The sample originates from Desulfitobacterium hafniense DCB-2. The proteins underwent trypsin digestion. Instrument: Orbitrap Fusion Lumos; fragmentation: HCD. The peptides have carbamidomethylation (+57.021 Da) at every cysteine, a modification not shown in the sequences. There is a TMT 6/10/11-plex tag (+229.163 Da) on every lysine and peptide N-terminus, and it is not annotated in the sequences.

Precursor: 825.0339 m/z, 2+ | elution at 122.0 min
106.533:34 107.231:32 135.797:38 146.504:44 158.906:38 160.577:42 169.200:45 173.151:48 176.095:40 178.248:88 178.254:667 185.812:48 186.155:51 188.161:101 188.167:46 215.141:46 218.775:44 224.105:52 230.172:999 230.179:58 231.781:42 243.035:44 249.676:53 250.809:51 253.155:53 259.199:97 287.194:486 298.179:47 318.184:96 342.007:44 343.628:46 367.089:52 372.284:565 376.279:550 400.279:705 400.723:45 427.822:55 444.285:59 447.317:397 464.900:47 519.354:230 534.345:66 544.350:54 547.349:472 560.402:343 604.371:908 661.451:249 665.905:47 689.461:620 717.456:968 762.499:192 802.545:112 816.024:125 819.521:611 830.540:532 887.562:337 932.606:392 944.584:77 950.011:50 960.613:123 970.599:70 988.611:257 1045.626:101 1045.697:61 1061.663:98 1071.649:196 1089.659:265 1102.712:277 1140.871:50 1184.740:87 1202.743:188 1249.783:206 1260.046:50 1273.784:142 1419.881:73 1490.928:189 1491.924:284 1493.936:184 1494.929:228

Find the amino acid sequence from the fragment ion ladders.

The neutral mass calculated from the precursor m/z 825.0339 and charge 2+ is 1648.053 Da.

Start at 19.018 (water plus a proton) and follow the y series from the C-terminus:
y1 376.279: +357.261 = K(+229.16)
y2 447.317: +71.038 = A
y3 560.402: +113.085 = L/I
y4 661.451: +101.049 = T
y5 762.499: +101.048 = T
y6 819.521: +57.022 = G
y7 932.606: +113.085 = L/I
y8 1045.697: +113.091 = L/I
y9 1102.712: +57.015 = G
y10 1249.783: +147.071 = F
The gap from the last y ion to the whole peptide (MH+) is 399.28, which corresponds to tentatively A + V, or G + L/I, after taking off the terminal +229.16, order unknown

Series: b; read from: N-terminus; start: a proton (1.007):
b1 287.194: +286.187 = G with the terminal +229.16
b2 400.279: +113.085 = L/I
b3 547.349: +147.070 = F
b4 604.371: +57.022 = G
b5 717.456: +113.085 = L/I
b6 830.540: +113.084 = L/I
b7 887.562: +57.022 = G
b8 988.611: +101.049 = T
b9 1089.659: +101.048 = T
b10 1202.743: +113.084 = L/I
b11 1273.784: +71.041 = A
MH+ less water exceeds the last b ion by 357.27, corresponding to K(+229.16)

Record: peptide GLFGLLGTTLAK, matched; mass 1648.033 Da, calculated. The masses do not tell L from I, so that choice is not read from the ladders.

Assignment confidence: 99%
Peak labels: 376.279 [y1]; 447.317 [y2]; 560.402 [y3]; 661.451 [y4]; 762.499 [y5]; 819.521 [y6]; 932.606 [y7]; 1045.697 [y8]; 1102.712 [y9]; 1249.783 [y10]; 287.194 [b1]; 400.279 [b2]; 547.349 [b3]; 604.371 [b4]; 717.456 [b5]; 830.540 [b6]; 887.562 [b7]; 988.611 [b8]; 1089.659 [b9]; 1202.743 [b10]; 1273.784 [b11]; 970.599 [b8-18]; 1071.649 [b9-18]; 1184.740 [b10-18]; 259.199 [a1]; 372.284 [a2]; 519.354 [a3]; 689.461 [a5]; 802.545 [a6]; 960.613 [a8]; 1061.663 [a9]; 816.024 [parent-18^2]; 215.141 [int(TL)]; 318.184 [int(LFG)]; 230.172 [cleaved tag]